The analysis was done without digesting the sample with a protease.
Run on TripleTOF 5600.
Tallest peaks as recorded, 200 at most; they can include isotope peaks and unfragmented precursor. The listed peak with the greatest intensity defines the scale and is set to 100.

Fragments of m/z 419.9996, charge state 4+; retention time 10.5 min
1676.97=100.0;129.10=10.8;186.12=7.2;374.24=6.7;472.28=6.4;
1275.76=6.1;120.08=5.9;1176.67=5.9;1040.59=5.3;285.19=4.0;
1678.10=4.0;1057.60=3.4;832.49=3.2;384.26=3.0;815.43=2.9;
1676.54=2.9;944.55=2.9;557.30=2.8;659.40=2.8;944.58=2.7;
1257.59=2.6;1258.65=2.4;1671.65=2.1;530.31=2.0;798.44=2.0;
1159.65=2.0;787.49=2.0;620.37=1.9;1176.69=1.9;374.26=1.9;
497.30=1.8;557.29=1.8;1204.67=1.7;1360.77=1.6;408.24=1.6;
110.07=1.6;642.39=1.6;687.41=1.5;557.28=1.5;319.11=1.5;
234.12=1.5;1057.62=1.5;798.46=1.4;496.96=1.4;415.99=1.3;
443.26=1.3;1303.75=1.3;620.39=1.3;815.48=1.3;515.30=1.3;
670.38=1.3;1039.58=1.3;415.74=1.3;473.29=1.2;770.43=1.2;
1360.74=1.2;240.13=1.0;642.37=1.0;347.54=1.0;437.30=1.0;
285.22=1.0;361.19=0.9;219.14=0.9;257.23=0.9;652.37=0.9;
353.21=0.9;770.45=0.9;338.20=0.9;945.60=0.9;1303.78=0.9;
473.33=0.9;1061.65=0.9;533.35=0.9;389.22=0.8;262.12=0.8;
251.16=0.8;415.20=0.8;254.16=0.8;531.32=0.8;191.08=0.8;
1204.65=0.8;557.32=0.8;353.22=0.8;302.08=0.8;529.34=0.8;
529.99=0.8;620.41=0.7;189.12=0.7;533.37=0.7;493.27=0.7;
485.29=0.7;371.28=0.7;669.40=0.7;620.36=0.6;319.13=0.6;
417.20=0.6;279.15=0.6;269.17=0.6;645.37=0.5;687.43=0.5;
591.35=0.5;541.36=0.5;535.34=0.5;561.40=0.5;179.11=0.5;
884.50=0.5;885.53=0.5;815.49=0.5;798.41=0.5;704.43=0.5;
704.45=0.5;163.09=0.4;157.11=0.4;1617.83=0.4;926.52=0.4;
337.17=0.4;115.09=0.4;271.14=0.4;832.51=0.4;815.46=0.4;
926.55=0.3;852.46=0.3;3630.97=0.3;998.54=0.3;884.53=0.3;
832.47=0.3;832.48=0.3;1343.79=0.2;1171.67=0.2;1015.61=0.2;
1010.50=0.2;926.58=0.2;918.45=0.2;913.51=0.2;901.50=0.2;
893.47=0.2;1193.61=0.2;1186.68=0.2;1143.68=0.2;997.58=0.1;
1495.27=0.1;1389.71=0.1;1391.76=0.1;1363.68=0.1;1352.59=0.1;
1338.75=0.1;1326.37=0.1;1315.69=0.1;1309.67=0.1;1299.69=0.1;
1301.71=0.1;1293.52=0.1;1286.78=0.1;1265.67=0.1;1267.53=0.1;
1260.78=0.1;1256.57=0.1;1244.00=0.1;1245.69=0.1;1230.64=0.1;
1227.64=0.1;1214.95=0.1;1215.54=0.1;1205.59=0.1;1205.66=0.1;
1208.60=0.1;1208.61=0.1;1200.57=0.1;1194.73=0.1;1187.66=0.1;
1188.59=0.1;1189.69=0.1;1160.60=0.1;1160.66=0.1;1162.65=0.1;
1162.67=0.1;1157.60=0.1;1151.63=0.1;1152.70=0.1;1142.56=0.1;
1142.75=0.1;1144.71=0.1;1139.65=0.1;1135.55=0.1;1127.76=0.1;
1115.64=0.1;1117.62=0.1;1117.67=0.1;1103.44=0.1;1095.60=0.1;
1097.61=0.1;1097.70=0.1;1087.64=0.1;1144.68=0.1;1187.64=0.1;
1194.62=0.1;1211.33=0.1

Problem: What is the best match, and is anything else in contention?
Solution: RRFNLQKNFVGKVA
Reliability: 99%

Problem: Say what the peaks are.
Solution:
* 1676.97 = precursor
* 374.24 = y(4)
* 472.28 = b(7) 2+
* 1275.76 = a(10)
* 120.08 = immonium F
* 1040.59 = b(8)-NH3
* 1057.60 = b(8)
* 798.44 = b(6)-NH3
* 620.37 = y(6)
* 497.30 = b(12) 3+ isotope
* 557.29 = b(4)-NH3
* 1204.67 = b(9)
* 1360.77 = b(11)
* 408.24 = b(6) 2+
* 687.41 = b(5)
* 496.96 = b(12) 3+
* 415.99 = precursor-NH3 4+ isotope
* 443.26 = b(3)-NH3
* 1303.75 = b(10)
* 815.48 = b(6)
* 670.38 = b(5)-NH3
* 1039.58 = b(8)-H2O
* 415.74 = precursor-NH3 4+
* 285.22 = a(2)
* 652.37 = b(10) 2+
* 353.21 = b(8) 3+
* 529.99 = b(13) 3+
* 669.40 = b(5)-H2O
* 279.15 = b(4)-NH3 2+
* 179.11 = y(4)-NH3 2+
* 157.11 = b(2) 2+
* 926.52 = b(7)-NH3
* 1186.68 = b(9)-H2O
* 1187.64 = b(9)-NH3

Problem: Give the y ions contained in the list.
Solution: y4 and y6.

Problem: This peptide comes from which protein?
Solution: Cochlin (COCH, O43405), residues 179 to 192.

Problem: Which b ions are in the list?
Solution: b2, b5, b6, b7, b8, b9, b10, b11, b12 and b13.

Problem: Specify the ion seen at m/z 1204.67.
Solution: m/z 1204.67 is identified as b(9), representing the first 9 residues (RRFNLQKNF), charge 1+.